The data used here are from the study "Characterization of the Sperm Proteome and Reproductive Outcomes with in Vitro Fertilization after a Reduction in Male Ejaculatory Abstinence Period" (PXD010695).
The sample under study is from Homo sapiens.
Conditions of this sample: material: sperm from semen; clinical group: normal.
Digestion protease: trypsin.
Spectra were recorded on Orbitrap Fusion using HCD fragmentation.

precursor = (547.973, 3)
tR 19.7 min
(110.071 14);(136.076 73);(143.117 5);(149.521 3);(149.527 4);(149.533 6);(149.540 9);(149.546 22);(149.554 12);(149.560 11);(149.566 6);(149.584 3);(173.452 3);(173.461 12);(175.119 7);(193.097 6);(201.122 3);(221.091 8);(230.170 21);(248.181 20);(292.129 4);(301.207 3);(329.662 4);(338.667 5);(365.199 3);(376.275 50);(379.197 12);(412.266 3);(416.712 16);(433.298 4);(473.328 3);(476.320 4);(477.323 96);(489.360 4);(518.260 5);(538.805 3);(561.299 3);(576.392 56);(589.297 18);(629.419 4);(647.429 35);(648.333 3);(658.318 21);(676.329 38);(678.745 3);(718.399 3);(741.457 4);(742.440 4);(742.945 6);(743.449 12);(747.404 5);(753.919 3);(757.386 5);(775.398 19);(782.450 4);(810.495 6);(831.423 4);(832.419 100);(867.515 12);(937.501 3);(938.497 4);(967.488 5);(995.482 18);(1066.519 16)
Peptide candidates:
* (+229.16)-AC(+57.02)GASVGYAVTK(+229.16) - firm, 99%
PTMs: a TMT 6/10/11-plex tag on the N-terminus, carbamidomethylation on C2 and a TMT 6/10/11-plex tag on K12
Elemental formula: C66[13C]8H122N16[15N]2O21S
Matched intensity: 72%
Source protein: Regulator of chromosome condensation (RCC1, P18754)
Protein's organism: Homo sapiens
Observed mass: 1640.897 Da
Termini: one end was not made by the enzyme
Order not shown by the fragments: C2-G3
Fragment ions: y1 at 376.275 | y2 at 477.323 | y3 at 576.392 | y4 at 647.429 | y5 at 810.495 | y6 at 867.515 | b1 at 301.207 | b3 at 518.260 | b4 at 589.297 | b5 at 676.329 | b6 at 775.398 | b7 at 832.419 | b8 at 995.482 | b9 at 1066.519 | y4-H2O at 629.419 | b5-H2O at 658.318 | b6-H2O at 757.386 | a4 at 561.299 | a5 at 648.333 | a6 at 747.404 | a8 at 967.488 | GY-CO internal at 193.097 | VT internal at 201.122 | GY internal at 221.091 | GYA internal at 292.129 | Y immonium at 136.076 | intact tag at 230.170